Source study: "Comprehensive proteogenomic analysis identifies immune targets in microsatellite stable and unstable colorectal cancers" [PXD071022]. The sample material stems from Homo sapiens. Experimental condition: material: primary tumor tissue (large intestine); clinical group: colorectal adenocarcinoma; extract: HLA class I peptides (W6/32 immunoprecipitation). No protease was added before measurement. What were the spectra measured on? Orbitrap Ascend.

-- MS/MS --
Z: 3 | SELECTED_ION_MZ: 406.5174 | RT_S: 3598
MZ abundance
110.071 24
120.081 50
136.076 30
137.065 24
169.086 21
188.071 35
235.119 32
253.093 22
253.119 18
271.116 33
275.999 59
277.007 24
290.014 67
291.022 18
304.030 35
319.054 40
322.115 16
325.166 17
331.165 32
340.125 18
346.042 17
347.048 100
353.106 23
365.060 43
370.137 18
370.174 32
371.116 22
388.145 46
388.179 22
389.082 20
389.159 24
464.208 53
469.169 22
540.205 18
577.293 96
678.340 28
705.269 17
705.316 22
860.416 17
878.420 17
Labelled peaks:
mz,ion
464.208,y3
577.293,y4
678.340,y5
878.420,y7
340.125,b3
469.169,b4
540.205,b5
860.416,y7-H2O
322.115,b3-H2O
110.071,imm H
Leading candidate: SDHEATLRCW
Reliability: confident
Could also be: -
Modifications: none
Monoisotopic mass: 1216.5295 Da
Precursor error: +0.7 ppm
Backbone bonds with an ion: 5 of 9
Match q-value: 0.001
Residues whose order the peaks leave open: S1-H3, R8-W10